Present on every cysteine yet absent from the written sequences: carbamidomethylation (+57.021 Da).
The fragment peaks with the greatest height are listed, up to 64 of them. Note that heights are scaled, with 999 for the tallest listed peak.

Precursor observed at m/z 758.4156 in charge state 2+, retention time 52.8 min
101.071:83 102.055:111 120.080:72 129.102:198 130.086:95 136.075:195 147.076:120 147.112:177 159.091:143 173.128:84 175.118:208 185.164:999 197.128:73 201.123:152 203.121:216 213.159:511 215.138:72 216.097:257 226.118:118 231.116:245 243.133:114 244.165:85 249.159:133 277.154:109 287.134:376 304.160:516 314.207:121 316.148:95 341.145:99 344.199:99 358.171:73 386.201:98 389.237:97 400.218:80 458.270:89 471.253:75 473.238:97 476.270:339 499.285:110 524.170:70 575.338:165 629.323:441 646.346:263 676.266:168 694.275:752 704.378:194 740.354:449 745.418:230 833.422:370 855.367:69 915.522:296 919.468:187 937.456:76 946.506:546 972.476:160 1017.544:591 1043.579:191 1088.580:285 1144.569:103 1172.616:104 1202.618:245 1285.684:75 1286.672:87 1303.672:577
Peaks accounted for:
147.11 y1 +K
389.24 y3 +LE
476.27 y4 +S
575.34 y5 +V
704.38 y6 +E
833.42 y7 +E
946.51 y8 +L
1017.54 y9 +A
1088.58 y10 +A
1202.62 y11 +N
1303.67 y12 +T
213.16 b2 +VI
314.21 b3 +T
499.29 b5 +NA
129.10 y1-H2O
130.09 y1-NH3
185.16 a2
173.13 internal-SL-CO
197.13 internal-IT-H2O
201.12 internal-SL
215.14 internal-IT
216.10 internal-TN
243.13 internal-LE
287.13 internal-TNA
316.15 internal-EVS
358.17 internal-TNAA
400.22 internal-ITNA
102.06 imm E
What it could be:
- VITNAALEEVSLEK (confident, 99%)
Modifications: none
Elemental formula: C66H114N16O24
Bond coverage: 11 of 13

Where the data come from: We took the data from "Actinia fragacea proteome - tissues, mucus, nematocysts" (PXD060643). The sample analysed here came from Actinia fragacea. Sample details: material: nematocysts; extract: SDT buffer protein extract, trypsin digest. Proteins were subjected to digestion with trypsin. The instrument used was Q Exactive HF.